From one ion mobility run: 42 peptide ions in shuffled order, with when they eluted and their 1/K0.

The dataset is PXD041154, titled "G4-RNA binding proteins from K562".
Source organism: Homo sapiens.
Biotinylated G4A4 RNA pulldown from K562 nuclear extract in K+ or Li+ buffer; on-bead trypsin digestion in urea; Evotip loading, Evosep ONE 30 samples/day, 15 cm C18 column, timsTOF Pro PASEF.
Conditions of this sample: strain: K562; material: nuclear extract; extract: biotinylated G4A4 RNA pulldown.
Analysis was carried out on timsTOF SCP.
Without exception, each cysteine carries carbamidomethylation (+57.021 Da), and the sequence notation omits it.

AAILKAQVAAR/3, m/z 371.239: 13.4 min, 1/K0 0.735
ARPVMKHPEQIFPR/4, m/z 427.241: 15.0 min, 1/K0 0.784
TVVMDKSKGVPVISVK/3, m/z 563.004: 19.7 min, 1/K0 0.856
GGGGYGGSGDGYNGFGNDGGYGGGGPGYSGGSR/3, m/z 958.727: 22.7 min, 1/K0 0.929
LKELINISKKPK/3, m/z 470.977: 13.4 min, 1/K0 0.763
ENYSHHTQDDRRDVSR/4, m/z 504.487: 6.1 min, 1/K0 0.757
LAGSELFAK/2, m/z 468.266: 22.7 min, 1/K0 0.796
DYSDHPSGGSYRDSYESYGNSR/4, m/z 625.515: 15.9 min, 1/K0 0.894
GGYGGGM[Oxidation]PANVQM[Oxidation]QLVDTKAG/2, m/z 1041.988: 20.9 min, 1/K0 1.129
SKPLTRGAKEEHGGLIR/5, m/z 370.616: 7.9 min, 1/K0 0.723
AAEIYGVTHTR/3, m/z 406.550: 14.3 min, 1/K0 0.719
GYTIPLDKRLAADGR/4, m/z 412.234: 20.2 min, 1/K0 0.786
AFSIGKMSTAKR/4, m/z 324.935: 15.1 min, 1/K0 0.690
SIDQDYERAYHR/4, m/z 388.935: 15.3 min, 1/K0 0.704
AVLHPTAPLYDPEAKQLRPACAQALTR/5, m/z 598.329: 22.7 min, 1/K0 0.920
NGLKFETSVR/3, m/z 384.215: 17.2 min, 1/K0 0.747
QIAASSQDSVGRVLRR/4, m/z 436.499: 16.0 min, 1/K0 0.752
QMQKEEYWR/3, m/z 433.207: 15.6 min, 1/K0 0.729
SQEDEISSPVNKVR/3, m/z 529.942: 15.2 min, 1/K0 0.815
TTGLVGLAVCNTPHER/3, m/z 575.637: 22.4 min, 1/K0 0.839
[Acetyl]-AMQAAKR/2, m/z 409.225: 9.1 min, 1/K0 0.745
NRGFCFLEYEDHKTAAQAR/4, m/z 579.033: 20.7 min, 1/K0 0.832
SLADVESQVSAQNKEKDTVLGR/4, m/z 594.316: 23.1 min, 1/K0 0.850
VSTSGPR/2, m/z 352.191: 5.5 min, 1/K0 0.682
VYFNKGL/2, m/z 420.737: 21.5 min, 1/K0 0.760
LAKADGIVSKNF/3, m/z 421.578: 18.2 min, 1/K0 0.717
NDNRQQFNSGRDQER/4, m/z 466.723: 7.3 min, 1/K0 0.750
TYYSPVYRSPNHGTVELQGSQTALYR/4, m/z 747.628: 22.5 min, 1/K0 0.962
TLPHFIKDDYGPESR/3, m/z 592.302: 20.7 min, 1/K0 0.822
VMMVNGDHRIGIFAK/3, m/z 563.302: 23.0 min, 1/K0 0.862
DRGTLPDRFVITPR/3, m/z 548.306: 22.7 min, 1/K0 0.853
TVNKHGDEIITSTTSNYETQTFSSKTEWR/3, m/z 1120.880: 22.9 min, 1/K0 1.064
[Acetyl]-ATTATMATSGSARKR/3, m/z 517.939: 10.9 min, 1/K0 0.792
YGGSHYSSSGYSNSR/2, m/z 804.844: 10.2 min, 1/K0 0.980
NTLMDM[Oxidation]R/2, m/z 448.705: 13.8 min, 1/K0 0.767
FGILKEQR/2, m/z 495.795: 16.6 min, 1/K0 0.858
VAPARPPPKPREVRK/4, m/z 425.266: 6.1 min, 1/K0 0.774
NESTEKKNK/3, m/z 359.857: 5.3 min, 1/K0 0.664
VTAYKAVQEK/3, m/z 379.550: 9.3 min, 1/K0 0.696
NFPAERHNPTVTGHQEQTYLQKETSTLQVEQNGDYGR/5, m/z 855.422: 21.5 min, 1/K0 1.012
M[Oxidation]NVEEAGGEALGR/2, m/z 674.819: 16.3 min, 1/K0 0.941
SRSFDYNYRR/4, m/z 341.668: 13.2 min, 1/K0 0.648